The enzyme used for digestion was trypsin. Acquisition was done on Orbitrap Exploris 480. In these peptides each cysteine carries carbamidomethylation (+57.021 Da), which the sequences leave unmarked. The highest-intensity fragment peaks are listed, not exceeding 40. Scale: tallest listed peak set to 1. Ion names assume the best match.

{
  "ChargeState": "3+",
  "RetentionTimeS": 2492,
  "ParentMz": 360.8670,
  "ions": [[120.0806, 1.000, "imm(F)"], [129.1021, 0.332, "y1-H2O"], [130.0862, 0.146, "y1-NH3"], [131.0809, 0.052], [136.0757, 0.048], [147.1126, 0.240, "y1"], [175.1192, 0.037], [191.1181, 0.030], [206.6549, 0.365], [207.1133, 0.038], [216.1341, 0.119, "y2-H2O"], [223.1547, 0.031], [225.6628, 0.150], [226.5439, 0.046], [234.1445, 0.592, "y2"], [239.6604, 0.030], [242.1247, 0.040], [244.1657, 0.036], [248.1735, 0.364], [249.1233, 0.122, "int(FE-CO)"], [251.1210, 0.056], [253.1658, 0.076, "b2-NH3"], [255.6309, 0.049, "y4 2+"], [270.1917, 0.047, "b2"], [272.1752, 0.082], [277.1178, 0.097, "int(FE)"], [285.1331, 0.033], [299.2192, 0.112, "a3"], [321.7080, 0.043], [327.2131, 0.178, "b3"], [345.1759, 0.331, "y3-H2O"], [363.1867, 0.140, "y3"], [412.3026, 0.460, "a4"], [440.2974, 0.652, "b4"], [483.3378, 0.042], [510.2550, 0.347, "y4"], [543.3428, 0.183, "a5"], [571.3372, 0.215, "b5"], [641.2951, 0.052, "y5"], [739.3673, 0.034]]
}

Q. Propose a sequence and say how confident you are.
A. LRGLMFESK
Match confidence: 99%